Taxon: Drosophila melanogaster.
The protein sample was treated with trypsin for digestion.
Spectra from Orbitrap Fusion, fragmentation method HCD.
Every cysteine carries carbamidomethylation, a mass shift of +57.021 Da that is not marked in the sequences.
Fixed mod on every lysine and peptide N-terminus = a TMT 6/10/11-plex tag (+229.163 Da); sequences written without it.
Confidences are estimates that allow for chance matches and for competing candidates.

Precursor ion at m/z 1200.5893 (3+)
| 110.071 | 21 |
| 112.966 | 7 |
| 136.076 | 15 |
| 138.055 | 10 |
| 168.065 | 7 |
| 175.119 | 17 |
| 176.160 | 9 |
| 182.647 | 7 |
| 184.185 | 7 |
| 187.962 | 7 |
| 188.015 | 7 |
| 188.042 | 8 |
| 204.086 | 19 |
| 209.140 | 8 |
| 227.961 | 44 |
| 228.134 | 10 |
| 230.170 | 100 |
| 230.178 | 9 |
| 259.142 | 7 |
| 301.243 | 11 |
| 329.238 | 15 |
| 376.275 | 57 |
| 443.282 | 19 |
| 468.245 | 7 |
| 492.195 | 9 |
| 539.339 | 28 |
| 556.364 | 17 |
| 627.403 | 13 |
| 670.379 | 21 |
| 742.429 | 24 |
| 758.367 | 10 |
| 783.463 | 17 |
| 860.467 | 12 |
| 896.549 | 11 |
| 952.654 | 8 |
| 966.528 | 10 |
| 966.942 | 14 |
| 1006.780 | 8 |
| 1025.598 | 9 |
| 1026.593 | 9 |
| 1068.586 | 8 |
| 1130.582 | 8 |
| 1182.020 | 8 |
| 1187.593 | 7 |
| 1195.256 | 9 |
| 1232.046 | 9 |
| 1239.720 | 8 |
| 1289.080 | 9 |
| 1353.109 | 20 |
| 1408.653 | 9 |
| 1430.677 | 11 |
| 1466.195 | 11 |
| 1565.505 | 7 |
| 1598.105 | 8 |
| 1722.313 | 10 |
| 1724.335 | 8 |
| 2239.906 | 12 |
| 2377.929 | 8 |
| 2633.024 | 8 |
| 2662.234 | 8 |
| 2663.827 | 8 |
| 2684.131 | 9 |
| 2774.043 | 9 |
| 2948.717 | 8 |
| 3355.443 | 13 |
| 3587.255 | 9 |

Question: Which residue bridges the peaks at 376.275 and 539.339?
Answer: The gap is 163.064, which matches tyrosine (Y), residue mass 163.063.

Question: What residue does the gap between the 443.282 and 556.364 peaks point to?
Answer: A gap of 113.082 fits leucine or isoleucine (L/I), residue mass 113.084.

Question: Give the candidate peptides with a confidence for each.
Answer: VNLADSNGERDDTSGGDGEQNTLEILMYK 99%

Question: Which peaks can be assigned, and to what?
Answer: {"136.076": "imm Y", "230.170": "whole tag", "301.243": "a1", "329.238": "b1", "376.275": "y1", "443.282": "b2", "539.339": "y2", "556.364": "b3", "627.403": "b4", "670.379": "y3", "742.429": "b5", "758.367": "b12^2", "783.463": "y4", "896.549": "y5", "966.942": "b17^2", "1025.598": "y6", "1026.593": "y6+i", "1239.720": "y8"}

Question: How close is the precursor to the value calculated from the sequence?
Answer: Since the calculated m/z is 1200.5894, the error works out to -0.1 ppm.

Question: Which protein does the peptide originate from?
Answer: E3 SUMO-protein ligase RanBP2 (Nup358, A0A0B4K7J2), residues 142 to 170.